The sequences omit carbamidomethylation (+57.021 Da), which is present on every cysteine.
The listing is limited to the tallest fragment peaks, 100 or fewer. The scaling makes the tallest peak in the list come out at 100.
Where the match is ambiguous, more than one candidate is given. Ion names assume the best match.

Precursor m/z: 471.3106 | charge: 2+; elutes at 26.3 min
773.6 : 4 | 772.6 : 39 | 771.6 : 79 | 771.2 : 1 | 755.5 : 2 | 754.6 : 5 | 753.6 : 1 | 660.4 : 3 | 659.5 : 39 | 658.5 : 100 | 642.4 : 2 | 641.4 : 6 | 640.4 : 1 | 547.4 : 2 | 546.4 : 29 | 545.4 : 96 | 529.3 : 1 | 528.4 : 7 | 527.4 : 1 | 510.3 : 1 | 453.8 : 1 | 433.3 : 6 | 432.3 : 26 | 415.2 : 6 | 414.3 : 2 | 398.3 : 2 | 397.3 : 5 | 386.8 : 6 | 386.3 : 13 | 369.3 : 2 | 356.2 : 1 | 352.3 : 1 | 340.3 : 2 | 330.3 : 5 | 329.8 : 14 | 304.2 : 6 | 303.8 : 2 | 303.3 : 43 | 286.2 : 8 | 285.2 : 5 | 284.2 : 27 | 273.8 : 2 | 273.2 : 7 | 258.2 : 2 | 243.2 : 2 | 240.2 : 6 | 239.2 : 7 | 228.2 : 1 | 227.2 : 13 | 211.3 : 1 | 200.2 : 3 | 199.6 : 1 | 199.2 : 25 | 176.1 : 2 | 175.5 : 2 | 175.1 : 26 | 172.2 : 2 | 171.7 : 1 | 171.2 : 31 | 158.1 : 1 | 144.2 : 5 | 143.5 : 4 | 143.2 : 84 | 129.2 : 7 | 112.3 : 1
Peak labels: y1 +R (175.1); y2 +K (303.3); y3 +E (432.3); y4 +L (545.4); y4++ (273.2); y5 +L (658.5); y5++ (329.8); y6 +L (771.6); y6++ (386.3); b2 +GI (171.2); b3 +L (284.2); b4 +L (397.3); y2-NH3 (286.2); y3-H2O (414.3); y3-NH3 (415.2); y4-NH3 (528.4); y5-NH3 (641.4); y6-NH3 (754.6); a2 (143.2); a4 (369.3); b4 M+1 (398.3); y3 M+1 (433.3); y4-NH3 M+1 (529.3); y4 M+1 (546.4); y5-NH3 M+1 (642.4); y5 M+1 (659.5); y6-NH3 M+1 (755.5); y6 M+1 (772.6)
Assignment: GILLLEKR
Conf.: confident
Elemental formula: C43H80N12O11
Calculated monoisotopic mass: 940.6070 Da
Share of listed intensity explained: 84%
Cleavages seen: 6 of 7
Precursor neutral mass: 940.607 Da
Residues the ladder does not order: G1-I2

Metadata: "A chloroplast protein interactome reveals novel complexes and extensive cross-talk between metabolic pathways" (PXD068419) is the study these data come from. This one is from Chlamydomonas reinhardtii. Proteins were proteolysed with trypsin. The instrument in this experiment was Orbitrap Fusion Lumos. MS2 resolution: low (0.5 m/z tolerance).